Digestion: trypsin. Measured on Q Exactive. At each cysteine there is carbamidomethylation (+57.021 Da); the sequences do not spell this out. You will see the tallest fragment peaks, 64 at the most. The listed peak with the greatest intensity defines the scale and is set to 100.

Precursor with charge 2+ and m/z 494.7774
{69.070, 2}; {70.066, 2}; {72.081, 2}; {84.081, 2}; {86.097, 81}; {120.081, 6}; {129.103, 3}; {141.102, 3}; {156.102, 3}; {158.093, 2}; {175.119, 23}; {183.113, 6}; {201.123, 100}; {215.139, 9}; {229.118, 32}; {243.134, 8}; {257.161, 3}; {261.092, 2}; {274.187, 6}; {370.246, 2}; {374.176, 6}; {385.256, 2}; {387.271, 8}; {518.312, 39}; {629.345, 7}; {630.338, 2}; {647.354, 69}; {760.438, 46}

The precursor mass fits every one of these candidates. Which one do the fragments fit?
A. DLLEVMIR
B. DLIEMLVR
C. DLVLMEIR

Candidate B: DLIEMLVR. Per candidate, the matched b and y ions number 5 for A, 7 for B and 3 for C.

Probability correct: 99%
What each peak is: 201.123 (a(2)) | 86.097 (immonium L/I) | 647.354 (y(5)) | 760.438 (y(6)) | 518.312 (y(4)) | 229.118 (b(2)) | 175.119 (y(1)) | 215.139 (internal IE-CO) | 243.134 (internal IE) | 387.271 (y(3)) | 629.345 (y(5)-H2O) | 274.187 (y(2)) | 374.176 (internal IEM) | 257.161 (y(2)-NH3) | 370.246 (y(3)-NH3) | 72.081 (immonium V) | 261.092 (internal EM) | 158.093 (y(1)-NH3)